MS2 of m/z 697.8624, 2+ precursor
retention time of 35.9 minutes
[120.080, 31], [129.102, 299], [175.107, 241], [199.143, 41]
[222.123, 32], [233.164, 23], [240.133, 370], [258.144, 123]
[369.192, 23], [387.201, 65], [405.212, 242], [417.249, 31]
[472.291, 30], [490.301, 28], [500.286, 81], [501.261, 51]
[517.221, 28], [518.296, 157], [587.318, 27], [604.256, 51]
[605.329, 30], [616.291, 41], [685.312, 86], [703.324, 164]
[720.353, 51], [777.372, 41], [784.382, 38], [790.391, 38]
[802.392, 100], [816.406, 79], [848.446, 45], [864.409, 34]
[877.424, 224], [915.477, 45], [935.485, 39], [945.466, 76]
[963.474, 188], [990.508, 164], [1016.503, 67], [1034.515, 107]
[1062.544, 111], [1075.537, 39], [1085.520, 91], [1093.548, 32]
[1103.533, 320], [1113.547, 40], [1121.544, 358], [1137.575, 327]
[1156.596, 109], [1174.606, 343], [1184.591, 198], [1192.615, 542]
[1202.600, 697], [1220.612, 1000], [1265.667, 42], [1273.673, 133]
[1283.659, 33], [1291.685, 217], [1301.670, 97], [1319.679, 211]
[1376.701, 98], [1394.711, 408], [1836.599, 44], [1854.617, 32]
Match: EKFISDKDASVVG, probability 99%
Mods: none
Elemental formula: C61H99N15O22
Monoisotopic mass: 1393.7089 Da
Mass error: +1.0 ppm
Cleavages seen: 12 of 12
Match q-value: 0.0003
Protein: Protein disulfide-isomerase A3 (PDIA3, P38657)
Order not fixed by the main ion series: none
Annotated peaks:
| m/z | ion |
|---|---|
| 120.080 | F immonium |
| 175.107 | y2 |
| 199.143 | int(VV) |
| 240.133 | b2-H2O |
| 258.144 | b2 |
| 387.201 | b3-H2O |
| 405.212 | b3 |
| 490.301 | a4 |
| 500.286 | b4-H2O |
| 518.296 | b4 |
| 587.318 | b5-H2O |
| 605.329 | b5 |
| 703.324 | b6-NH3 |
| 720.353 | b6 |
| 790.391 | y8 |
| 848.446 | b7 |
| 877.424 | y9 |
| 935.485 | a8 |
| 945.466 | b8-H2O |
| 963.474 | b8 |
| 990.508 | y10 |
| 1016.503 | b9-H2O |
| 1034.515 | b9 |
| 1093.548 | a10 |
| 1103.533 | b10-H2O |
| 1121.544 | b10 |
| 1137.575 | y11 |
| 1192.615 | a11 |
| 1202.600 | b11-H2O |
| 1220.612 | b11 |
| 1265.667 | y12 |
| 1291.685 | a12 |
| 1301.670 | b12-H2O |
| 1319.679 | b12 |
| 1394.711 | parent |

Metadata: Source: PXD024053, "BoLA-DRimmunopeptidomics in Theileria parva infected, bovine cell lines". Sample source (organism): Bos taurus. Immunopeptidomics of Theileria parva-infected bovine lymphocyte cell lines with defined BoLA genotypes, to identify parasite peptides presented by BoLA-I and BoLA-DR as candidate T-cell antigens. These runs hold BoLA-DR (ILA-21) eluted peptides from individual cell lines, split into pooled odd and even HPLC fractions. No digest: the peptides were measured without adding a protease.